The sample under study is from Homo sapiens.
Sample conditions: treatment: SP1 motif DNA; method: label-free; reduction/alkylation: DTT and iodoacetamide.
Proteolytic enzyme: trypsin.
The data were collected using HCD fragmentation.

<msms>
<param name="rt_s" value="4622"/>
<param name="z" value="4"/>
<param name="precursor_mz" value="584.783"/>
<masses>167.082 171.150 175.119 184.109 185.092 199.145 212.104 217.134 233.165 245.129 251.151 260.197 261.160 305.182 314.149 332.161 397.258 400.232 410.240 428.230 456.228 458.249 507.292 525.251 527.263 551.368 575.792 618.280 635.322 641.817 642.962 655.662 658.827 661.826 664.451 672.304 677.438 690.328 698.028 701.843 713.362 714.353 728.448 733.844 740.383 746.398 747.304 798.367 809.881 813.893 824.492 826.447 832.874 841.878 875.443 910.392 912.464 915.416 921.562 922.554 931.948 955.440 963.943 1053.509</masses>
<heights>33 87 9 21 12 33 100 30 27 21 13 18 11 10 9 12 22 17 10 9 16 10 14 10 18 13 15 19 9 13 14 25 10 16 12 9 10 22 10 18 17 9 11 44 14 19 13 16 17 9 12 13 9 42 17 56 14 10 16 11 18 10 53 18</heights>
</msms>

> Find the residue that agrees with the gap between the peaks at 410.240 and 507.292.
Between the peaks lies a gap of 97.052, matching proline (P), for which the residue mass is 97.053.

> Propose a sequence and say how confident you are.
VVPNPFSESGGDM[Oxidation]KEWYHIK
Estimated probability: 0.99

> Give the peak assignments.
171.150	a2
199.145	b2
260.197	y2
314.149	internal-PFS-H2O
332.161	internal-PFS
397.258	y3
410.240	b4
456.228	internal-PNPF
507.292	b5
575.792	y8²⁺
642.962	y16³⁺
661.826	y10²⁺
672.304	internal-PNPFSE
690.328	y11²⁺
701.843	y12-CH4SO²⁺
733.844	y12²⁺
746.398	y5
798.367	y13²⁺
809.881	y14-CH4SO²⁺
832.874	y14-H2O²⁺
841.878	y14²⁺
875.443	y6
915.416	y15²⁺
931.948	y16-CH4SO²⁺
955.440	y16-NH3²⁺
963.943	y16²⁺
1053.509	b11-H2O

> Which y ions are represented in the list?
y2, y3, y5, y6, y8, y10, y11, y12, y13, y14, y15 and y16.

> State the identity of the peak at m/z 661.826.
m/z 661.826 is y10²⁺: the last 10 residues (GDMKEWYHIK), charge 2+.